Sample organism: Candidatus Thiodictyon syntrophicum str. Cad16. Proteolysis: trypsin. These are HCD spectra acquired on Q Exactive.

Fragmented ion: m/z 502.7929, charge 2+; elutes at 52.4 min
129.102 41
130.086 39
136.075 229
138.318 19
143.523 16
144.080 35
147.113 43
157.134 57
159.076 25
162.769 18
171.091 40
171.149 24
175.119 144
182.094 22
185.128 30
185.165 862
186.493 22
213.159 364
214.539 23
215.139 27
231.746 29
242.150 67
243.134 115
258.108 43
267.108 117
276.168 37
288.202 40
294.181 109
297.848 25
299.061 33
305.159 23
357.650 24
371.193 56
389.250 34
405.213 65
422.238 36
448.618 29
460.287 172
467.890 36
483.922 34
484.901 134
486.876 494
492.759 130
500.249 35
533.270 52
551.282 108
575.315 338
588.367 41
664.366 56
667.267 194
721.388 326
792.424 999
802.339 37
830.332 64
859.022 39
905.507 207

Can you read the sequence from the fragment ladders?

The precursor sits at m/z 502.7929 with charge 2+, so the neutral mass is 1003.571 Da.

y ions, from the C-terminus, starting at water plus a proton (19.018):
y1 147.113: +128.095 = K
y2 294.181: +147.068 = F
y3 422.238: +128.057 = Q
y4 551.282: +129.044 = E
y5 664.366: +113.084 = L/I
y6 721.388: +57.022 = G
y7 792.424: +71.036 = A
y8 905.507: +113.083 = L/I
Remainder from the last y ion to MH+: 99.07 = V

So the match is VLAGLEQFK, and its mass works out to 1003.570 Da. The steps do not tell L from I, so the letters chosen there are not shown by the ladders.

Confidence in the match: 0.99
Fragment matches: 129.10 [y1-H2O]; 130.09 [y1-NH3]; 147.11 [y1]; 157.13 [internal-LA-CO]; 185.13 [internal-LA]; 185.17 [a2]; 213.16 [b2]; 215.14 [internal-LE-CO]; 242.15 [internal-LAG]; 243.13 [internal-LE]; 258.11 [internal-EQ]; 276.17 [y2-H2O]; 294.18 [y2]; 371.19 [internal-LEQ]; 405.21 [y3-NH3]; 422.24 [y3]; 533.27 [y4-H2O]; 551.28 [y4]; 664.37 [y5]; 721.39 [y6]; 792.42 [y7]; 905.51 [y8]